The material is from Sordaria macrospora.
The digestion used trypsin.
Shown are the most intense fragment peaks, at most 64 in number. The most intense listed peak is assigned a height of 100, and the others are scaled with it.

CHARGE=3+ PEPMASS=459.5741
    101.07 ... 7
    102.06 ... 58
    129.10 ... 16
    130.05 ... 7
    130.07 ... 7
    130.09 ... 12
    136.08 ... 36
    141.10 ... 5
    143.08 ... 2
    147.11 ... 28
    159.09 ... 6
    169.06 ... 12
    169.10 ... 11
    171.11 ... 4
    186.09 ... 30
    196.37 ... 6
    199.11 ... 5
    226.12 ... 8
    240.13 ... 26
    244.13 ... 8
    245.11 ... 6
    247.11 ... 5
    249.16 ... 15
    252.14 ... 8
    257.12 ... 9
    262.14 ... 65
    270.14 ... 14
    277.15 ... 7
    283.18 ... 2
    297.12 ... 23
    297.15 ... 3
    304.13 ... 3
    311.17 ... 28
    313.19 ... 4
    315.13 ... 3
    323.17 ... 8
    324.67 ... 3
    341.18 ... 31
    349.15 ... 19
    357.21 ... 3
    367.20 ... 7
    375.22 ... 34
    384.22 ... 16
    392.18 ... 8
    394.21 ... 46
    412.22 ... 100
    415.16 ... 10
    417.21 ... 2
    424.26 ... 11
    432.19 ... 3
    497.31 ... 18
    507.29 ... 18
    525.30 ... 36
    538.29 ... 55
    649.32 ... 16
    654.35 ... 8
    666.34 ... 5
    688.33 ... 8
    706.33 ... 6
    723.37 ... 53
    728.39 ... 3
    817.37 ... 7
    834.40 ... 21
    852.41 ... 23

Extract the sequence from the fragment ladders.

Converting the precursor at m/z 459.5741 (3+) to neutral mass gives 1375.700 Da.

y series from the C-terminal end, starting value H2O + H+ (19.018):
y1 147.11: +128.09 = K
y2 262.14: +115.03 = D
y3 375.22: +113.08 = L/I
y4 538.29: +163.07 = Y
y5 666.34: +128.05 = Q
y6 723.37: +57.03 = G
y7 852.41: +129.04 = E
End of the y ladder to MH+: 524.30 = an unresolved gap

b series, read from the N-terminus, beginning at a proton (1.007):
b2 199.11: +198.10 = a gap (could be P + T, in either order)
b3 270.14: +71.03 = A
b4 341.18: +71.04 = A
b5 412.22: +71.04 = A
b6 525.30: +113.08 = L/I
b7 654.35: +129.05 = E

Partial sequence: [198.10 Da]AAALEGQYLDK. Mass does not tell L from I, so L stands for either.

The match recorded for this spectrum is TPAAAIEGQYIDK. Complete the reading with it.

TP accounts for the 198.10 gap (calc. 198.100).
Calculated mass 1375.698 Da; observed 1375.700 Da.

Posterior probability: 99%
Peak identities: 147.11 -> y1 | 262.14 -> y2 | 375.22 -> y3 | 538.29 -> y4 | 666.34 -> y5 | 723.37 -> y6 | 852.41 -> y7 | 199.11 -> b2 | 270.14 -> b3 | 341.18 -> b4 | 412.22 -> b5 | 525.30 -> b6 | 654.35 -> b7 | 129.10 -> y1-H2O | 130.09 -> y1-NH3 | 244.13 -> y2-H2O | 245.11 -> y2-NH3 | 357.21 -> y3-H2O | 649.32 -> y5-NH3 | 324.67 -> y5-H2O++ | 706.33 -> y6-NH3 | 834.40 -> y7-H2O | 252.14 -> b3-H2O | 323.17 -> b4-H2O | 394.21 -> b5-H2O | 507.29 -> b6-H2O | 171.11 -> a2 | 313.19 -> a4 | 384.22 -> a5 | 497.31 -> a6 | 141.10 -> internal PA-CO | 143.08 -> internal AA | 169.10 -> internal PA | 186.09 -> internal GQ | 240.13 -> internal PAA | 249.16 -> internal YI-CO | 277.15 -> internal YI | 297.12 -> internal EGQ-H2O | 311.17 -> internal PAAA | 315.13 -> internal EGQ | 349.15 -> internal GQY | 392.18 -> internal YID | 424.26 -> internal PAAAI | 102.06 -> E immonium | 136.08 -> Y immonium